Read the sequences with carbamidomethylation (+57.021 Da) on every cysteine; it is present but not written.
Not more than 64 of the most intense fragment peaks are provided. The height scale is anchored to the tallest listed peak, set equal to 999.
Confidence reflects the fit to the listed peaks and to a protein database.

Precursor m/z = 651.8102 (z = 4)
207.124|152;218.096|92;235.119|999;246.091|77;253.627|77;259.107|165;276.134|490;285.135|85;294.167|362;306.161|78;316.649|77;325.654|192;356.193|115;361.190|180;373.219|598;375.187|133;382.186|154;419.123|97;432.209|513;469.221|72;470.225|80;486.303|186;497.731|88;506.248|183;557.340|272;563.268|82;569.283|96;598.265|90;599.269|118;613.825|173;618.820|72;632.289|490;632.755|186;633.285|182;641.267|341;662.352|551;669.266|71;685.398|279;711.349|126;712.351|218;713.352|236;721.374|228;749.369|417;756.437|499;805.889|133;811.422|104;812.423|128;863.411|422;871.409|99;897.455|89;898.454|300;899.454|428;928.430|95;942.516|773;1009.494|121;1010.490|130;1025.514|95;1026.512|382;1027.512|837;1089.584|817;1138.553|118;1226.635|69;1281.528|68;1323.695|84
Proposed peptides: {"HRPDGSVNMGDDPHFWAQALPTR": "firm"}
Calculated monoisotopic mass: 2603.2088 Da
Backbone bonds with an ion: 16 of 22
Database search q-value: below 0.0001
Source protein: Phosphatidylethanolamine-binding protein (LtaPh_3218800, A0A640KQW7)
Interpreted peaks:
235.119	int(PH)
1089.584	y9
942.516	y8
373.219	y3
662.352	y11++
432.209	b8++
756.437	y7
632.289	b6-H2O
863.411	b8
749.369	b7
294.167	b2
641.267	b12++
685.398	y6
557.340	y5
721.374	a7
325.654	b6++
632.755	b12-NH3++
486.303	y4
506.248	b4
613.825	y10++
382.186	int(PHF)
207.124	int(PH-CO)
805.889	y14++
375.187	b7++
711.349	y12-NH3++
356.193	y3-NH3
871.409	y15++
419.123	int(MGDD)
928.430	y16++
218.096	int(NM-CO)
497.731	b9++
285.135	int(HF)
1323.695	y11
563.268	b5
246.091	int(NM)
253.627	b4++
316.649	b6-H2O++
1226.635	y10
1281.528	b12

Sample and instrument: The study covers Leishmania tarentolae and Trypanosoma cruzi cruzi. The proteins were cleaved with trypsin. The instrument in this experiment was Q Exactive; ions were fragmented by HCD.